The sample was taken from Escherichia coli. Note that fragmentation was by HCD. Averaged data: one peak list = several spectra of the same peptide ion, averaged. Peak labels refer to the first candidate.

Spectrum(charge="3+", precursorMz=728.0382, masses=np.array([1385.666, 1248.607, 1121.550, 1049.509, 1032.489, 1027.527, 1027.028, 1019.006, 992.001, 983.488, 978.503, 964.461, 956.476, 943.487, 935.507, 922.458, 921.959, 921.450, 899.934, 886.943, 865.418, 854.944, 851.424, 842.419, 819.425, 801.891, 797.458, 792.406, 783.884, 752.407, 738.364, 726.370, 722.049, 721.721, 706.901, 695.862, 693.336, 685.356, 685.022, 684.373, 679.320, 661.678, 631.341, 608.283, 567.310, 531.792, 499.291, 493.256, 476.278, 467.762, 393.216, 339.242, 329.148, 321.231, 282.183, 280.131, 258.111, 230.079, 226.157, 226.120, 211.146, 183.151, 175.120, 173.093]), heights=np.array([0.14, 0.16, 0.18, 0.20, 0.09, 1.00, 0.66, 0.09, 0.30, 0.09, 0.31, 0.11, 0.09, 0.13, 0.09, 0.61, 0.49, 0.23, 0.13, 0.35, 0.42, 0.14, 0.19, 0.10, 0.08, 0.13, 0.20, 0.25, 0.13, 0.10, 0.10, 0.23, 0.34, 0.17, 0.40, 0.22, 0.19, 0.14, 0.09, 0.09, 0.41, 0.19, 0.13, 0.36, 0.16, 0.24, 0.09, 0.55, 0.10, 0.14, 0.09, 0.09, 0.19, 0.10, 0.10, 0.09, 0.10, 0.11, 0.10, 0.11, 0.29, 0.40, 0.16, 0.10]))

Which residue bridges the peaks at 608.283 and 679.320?
With a residue mass of 71.037, alanine (A) matches the gap of 71.037.

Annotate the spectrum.
y1 at 175.120, internal-DN at 230.079, internal-QE at 258.111, internal-AQE at 329.148, b9(2+) at 467.762, y4 at 493.256, b5 at 499.291, b10(2+) at 531.792, b11(2+) at 567.310, y5 at 608.283, b12(2+) at 631.341, y6 at 679.320, b7 at 684.373, y12(2+) at 693.336, b13(2+) at 695.862, b14(2+) at 752.407, y7 at 792.406, b8 at 797.458, y15(2+) at 842.419, y16(2+) at 899.934, y8 at 921.450, y17(2+) at 956.476, y18-NH3(2+) at 983.488, y18(2+) at 992.001, y19-NH3(2+) at 1019.006, y9-NH3 at 1032.489, y9 at 1049.509, y11 at 1248.607, y12 at 1385.666

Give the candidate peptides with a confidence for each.
KAAIDNAIHQAQELAN(deam)GFNR
Confidence: high, 98%

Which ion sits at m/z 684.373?
The ion b7 gives the peak at m/z 684.373; it corresponds to the first 7 residues (KAAIDNA), charge 1+.

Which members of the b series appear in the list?
b5, b7, b8, b9, b10, b11, b12, b13 and b14.

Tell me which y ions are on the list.
y1, y4, y5, y6, y7, y8, y9, y11, y12, y15, y16, y17 and y18.